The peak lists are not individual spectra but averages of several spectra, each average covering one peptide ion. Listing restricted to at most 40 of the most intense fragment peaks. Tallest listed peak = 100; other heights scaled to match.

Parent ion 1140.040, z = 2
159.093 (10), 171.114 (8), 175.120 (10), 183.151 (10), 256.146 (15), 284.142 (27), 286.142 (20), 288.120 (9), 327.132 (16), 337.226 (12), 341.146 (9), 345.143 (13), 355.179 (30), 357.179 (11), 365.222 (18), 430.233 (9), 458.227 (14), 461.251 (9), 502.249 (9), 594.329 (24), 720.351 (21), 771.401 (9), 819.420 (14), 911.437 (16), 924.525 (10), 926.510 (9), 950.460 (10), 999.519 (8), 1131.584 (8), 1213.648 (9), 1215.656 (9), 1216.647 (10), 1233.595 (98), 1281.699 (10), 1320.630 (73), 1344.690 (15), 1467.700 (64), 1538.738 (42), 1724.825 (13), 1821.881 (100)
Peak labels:
Imm-W	159.093
b2	171.114
y1	175.120
int. PW-CO	256.146
int. PW	284.142
b3	286.142
int. DAT	288.120
int. PWA	355.179
b4	357.179
a5	430.233
b5	458.227
y4	461.251
int. PWAF	502.249
y6	720.351
y7	819.420
y15^2	911.437
y8	950.460
y10	1233.595
y11	1320.630
y12	1467.700
y13	1538.738
y14	1724.825
y15	1821.881
Best hit: GIDATPWAFSPWMVMQATNR
Conf.: 99%
Elemental formula: C103H151N27O28S2; Calculated monoisotopic mass: 2278.0663 Da; Intensity explained: 76%; Bonds covered: 14 of 19; Organism: Escherichia coli; Residues whose order the peaks leave open: G1-I2, P11-W12, M15-Q16, A17-N19

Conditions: The analysed material came from Escherichia coli. Which fragmentation method? HCD.